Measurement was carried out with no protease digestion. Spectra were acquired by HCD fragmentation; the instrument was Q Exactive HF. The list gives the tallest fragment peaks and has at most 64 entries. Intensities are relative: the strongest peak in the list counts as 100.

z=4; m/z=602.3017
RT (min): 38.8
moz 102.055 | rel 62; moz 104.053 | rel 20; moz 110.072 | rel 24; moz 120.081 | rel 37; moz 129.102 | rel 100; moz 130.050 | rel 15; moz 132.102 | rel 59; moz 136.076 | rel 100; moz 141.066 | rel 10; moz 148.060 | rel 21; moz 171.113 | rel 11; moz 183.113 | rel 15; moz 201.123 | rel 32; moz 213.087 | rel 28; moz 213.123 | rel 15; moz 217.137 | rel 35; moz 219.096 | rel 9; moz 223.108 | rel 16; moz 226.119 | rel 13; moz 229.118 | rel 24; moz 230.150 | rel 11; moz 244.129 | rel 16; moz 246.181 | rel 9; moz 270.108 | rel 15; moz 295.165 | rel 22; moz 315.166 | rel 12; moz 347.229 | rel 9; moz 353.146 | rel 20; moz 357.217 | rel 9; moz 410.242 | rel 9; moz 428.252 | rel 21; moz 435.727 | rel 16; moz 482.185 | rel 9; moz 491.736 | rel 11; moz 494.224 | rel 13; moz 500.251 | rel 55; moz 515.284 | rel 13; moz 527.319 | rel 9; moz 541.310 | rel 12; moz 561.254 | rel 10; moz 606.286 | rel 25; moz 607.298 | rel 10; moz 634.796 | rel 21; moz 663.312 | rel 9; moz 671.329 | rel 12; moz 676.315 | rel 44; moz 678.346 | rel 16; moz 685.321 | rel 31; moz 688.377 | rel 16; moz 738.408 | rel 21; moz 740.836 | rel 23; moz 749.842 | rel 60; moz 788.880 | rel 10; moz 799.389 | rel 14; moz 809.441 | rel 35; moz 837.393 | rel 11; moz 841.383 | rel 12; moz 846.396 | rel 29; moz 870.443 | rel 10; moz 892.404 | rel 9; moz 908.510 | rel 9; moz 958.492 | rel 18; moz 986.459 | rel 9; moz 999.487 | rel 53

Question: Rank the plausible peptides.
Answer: KQREEQAEPDGTEVADKISYL (0.99)

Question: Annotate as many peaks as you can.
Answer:
| m/z | ion |
|---|---|
| 136.076 | imm. Y |
| 102.055 | imm. E |
| 749.842 | b13++ |
| 132.102 | y1 |
| 500.251 | b8++ |
| 999.487 | b8 |
| 676.315 | b12-H2O++ |
| 120.081 | b2-H2O++ |
| 809.441 | y7 |
| 201.123 | internal IS |
| 685.321 | b12++ |
| 213.087 | internal PD |
| 606.286 | b10++ |
| 229.118 | internal EV |
| 740.836 | b13-H2O++ |
| 295.165 | y2 |
| 634.796 | b11++ |
| 428.252 | internal ADKI |
| 738.408 | y6 |
| 244.129 | internal DK |
| 435.727 | b7++ |
| 183.113 | internal IS-H2O |
| 270.108 | internal PDG |
| 315.166 | internal ADK |
| 491.736 | b8-NH3++ |
| 171.113 | internal VA |
| 870.443 | b7 |
| 892.404 | b16++ |
| 908.510 | y8 |

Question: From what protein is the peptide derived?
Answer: Fast skeletal muscle myosin heavy chain isoform 2 (G0YU49), residues 369 to 389; number of other genes with the same peptide: 5.

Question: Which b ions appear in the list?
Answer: b7, b8, b10, b11, b12, b13 and b16.

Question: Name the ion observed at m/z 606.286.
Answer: m/z: 606.286 | Ion: b10++ | Description: the first 10 residues (KQREEQAEPD), charge 2+

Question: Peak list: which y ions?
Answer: y1, y2, y6, y7 and y8.